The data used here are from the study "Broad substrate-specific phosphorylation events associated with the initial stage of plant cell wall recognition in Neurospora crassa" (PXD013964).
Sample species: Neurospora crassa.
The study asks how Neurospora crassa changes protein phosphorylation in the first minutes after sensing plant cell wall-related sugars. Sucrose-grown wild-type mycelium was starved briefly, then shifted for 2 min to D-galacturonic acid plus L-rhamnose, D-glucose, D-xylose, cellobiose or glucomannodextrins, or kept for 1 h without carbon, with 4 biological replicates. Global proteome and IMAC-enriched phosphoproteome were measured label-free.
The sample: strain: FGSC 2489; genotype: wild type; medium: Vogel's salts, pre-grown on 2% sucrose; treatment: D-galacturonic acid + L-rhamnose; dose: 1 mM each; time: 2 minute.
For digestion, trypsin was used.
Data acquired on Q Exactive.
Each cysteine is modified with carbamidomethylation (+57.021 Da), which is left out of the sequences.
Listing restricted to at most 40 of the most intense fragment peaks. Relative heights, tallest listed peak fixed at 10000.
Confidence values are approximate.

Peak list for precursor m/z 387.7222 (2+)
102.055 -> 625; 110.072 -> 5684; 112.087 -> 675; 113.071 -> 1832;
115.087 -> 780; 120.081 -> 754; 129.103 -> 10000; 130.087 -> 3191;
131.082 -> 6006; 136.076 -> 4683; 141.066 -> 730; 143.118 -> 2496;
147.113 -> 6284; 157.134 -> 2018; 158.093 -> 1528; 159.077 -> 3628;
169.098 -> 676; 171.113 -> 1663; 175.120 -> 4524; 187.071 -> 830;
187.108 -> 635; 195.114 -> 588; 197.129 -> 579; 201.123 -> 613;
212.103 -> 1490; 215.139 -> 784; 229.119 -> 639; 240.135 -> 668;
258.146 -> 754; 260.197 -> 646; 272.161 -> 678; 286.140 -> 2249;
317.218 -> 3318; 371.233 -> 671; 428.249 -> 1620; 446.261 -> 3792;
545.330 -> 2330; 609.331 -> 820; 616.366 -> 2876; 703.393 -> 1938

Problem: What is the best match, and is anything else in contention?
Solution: ASAVEGLK
Estimated confidence: 99%

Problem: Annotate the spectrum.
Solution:
- y1-H2O, 129.103
- y1, 147.113
- a2, 131.082
- y4, 446.261
- b2, 159.077
- y3, 317.218
- y1-NH3, 130.087
- y6, 616.366
- AV-CO internal, 143.118
- y5, 545.330
- VEG internal, 286.140
- y7, 703.393
- AV internal, 171.113
- y4-H2O, 428.249
- b3-H2O, 212.103
- EG internal, 187.071
- SAV internal, 258.146
- b2-H2O, 141.066
- SAV-H2O internal, 240.135
- y2, 260.197
- VE internal, 229.119
- imm(E), 102.055
- VE-CO internal, 201.123